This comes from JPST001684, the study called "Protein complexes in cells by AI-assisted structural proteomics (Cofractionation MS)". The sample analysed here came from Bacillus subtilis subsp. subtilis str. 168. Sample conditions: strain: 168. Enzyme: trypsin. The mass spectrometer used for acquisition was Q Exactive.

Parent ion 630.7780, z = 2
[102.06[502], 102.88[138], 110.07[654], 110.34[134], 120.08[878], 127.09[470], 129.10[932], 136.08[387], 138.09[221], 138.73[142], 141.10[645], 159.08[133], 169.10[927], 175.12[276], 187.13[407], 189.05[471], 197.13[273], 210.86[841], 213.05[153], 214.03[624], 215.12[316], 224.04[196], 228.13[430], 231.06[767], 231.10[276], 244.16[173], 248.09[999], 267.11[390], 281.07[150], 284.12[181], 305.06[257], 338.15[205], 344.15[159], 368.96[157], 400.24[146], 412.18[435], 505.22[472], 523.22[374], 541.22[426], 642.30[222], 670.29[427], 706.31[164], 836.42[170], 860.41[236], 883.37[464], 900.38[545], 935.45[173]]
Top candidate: EHANAFTELND
Conf.: 99%
PTMs: none
Formula: C53H77N15O21
Theoretical neutral mass: 1259.5418 Da
Protein's organism: Bacillus subtilis
Observed mass: 1259.541 Da
Peptide ends: one end was not made by the enzyme
Order taken from the database: E1-H2, N4-A5, T7-E8, N10-D11
Fragment assignments: 248.09: y(2), 267.11: b(2), 338.15: b(3), 523.22: b(5), 670.29: b(6), 900.38: b(8), 231.06: y(2)-NH3, 344.15: y(3)-NH3, 505.22: b(5)-H2O, 883.37: b(8)-NH3, 102.06: a(1), 642.30: a(6), 110.07: Imm-H, 120.08: Imm-F